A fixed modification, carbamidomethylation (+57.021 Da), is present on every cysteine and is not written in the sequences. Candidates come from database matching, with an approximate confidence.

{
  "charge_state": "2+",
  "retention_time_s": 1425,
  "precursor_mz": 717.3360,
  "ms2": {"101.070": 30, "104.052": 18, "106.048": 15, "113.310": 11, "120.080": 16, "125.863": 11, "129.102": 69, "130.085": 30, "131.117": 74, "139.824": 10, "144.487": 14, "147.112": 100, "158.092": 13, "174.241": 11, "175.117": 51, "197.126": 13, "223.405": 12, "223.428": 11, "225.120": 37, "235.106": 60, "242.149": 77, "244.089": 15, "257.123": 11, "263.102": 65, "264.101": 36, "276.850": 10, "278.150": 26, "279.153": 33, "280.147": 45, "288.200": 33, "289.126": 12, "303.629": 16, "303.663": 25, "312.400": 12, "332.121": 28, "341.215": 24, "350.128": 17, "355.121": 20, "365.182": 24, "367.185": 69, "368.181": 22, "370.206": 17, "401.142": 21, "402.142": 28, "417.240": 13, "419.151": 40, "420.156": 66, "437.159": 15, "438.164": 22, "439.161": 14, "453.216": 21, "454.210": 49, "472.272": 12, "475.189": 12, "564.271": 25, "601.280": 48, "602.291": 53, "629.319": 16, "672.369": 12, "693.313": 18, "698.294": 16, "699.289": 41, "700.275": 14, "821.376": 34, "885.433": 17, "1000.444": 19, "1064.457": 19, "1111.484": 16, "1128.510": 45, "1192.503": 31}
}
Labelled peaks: 175.117 [y1]; 288.200 [y2]; 417.240 [y3]; 564.271 [y4]; 693.313 [y5]; 821.376 [y6]; 1064.457 [y8]; 1192.503 [y9]; 242.149 [b2]; 370.206 [b3]; 158.092 [y1-NH3]; 629.319 [y5-CH4SO]; 885.433 [y7-CH4SO]; 1128.510 [y9-CH4SO]; 225.120 [b2-NH3]; 101.070 [Imm-Q]; 104.052 [Imm-M]
Match: LQQDQQEM[Oxidation]ELR
ID confidence: 0.99
Mods: oxidation on M8
Theoretical neutral mass: 1432.6616 Da
Mass error: -2.9 ppm
Explained intensity: 25%
Backbone bonds with an ion: 8 of 10
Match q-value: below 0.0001
Taxon: Homo sapiens
Measured neutral mass: 1432.657 Da

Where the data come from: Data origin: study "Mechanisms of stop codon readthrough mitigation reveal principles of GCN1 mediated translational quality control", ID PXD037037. Species listed for the study: Caenorhabditis elegans and Homo sapiens. Protease: trypsin. Peptides were fragmented with HCD and the spectra were recorded on Q Exactive HF.